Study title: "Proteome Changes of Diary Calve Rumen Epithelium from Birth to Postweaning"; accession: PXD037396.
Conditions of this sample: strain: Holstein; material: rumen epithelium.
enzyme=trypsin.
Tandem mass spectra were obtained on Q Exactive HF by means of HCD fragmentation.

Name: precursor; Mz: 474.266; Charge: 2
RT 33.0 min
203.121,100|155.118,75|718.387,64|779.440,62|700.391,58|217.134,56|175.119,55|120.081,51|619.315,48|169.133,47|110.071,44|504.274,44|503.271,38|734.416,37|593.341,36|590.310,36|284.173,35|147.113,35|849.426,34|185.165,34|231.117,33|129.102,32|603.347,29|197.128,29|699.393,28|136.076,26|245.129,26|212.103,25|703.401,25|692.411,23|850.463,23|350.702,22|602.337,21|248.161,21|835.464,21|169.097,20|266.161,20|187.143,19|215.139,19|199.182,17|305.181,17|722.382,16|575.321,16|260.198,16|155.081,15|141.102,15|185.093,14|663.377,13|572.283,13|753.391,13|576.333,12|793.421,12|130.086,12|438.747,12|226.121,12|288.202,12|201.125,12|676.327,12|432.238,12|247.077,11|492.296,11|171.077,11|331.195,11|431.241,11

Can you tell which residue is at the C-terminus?
R = arginine.

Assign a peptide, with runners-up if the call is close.
APSVTLGFR
P(correct): 0.99

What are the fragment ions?
120.081: F immonium
141.102: a2
169.097: b2
175.119: y1
438.747: y8++
492.296: y4
593.341: y5
692.411: y6
779.440: y7

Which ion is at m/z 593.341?
The annotation at m/z 593.341 is y5, which stands for the last 5 residues (TLGFR), charge 1+.

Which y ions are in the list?
y1, y4, y5, y6, y7 and y8.

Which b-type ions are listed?
b2.

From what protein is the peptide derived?
Major facilitator superfamily domain-containing protein 10 (MFSD10, Q0P5M9), residues 233 to 241.